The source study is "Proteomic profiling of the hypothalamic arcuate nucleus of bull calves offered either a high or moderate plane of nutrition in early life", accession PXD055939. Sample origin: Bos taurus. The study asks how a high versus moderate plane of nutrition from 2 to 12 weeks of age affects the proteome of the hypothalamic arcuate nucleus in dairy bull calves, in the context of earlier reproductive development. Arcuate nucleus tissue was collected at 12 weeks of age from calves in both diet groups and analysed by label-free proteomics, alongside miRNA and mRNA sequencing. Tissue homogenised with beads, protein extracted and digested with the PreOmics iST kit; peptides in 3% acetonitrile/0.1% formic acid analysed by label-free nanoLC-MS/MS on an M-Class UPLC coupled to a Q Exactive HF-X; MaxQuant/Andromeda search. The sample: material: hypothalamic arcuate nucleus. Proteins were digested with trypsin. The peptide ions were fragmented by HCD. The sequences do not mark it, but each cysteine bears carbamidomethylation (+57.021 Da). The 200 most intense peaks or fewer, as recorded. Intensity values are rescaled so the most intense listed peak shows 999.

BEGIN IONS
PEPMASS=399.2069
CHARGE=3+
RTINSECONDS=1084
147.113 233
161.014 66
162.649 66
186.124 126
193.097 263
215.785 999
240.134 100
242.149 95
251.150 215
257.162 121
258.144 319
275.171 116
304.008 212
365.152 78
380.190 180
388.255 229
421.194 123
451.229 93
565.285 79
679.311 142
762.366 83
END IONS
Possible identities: {"LHEANNELQK": "almost certain"}
Modified residues: none | Chemical formula: C50H82N16O18 | Theoretical neutral mass: 1194.5993 Da | Explained intensity: 42% | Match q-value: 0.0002 | Source protein: Hook microtubule tethering protein 3 (HOOK3, A0A3Q1LF92) | Measured neutral mass: 1194.599 Da | Residues the ladder does not order: L1-H2
Matched peaks:
| m/z | ion |
|---|---|
| 147.113 | y1+ |
| 251.150 | b2+ |
| 257.162 | y2-H2O+ |
| 258.144 | y2-NH3+ |
| 275.171 | y2+ |
| 380.190 | b3+ |
| 388.255 | y3+ |
| 451.229 | b4+ |
| 679.311 | b6+ |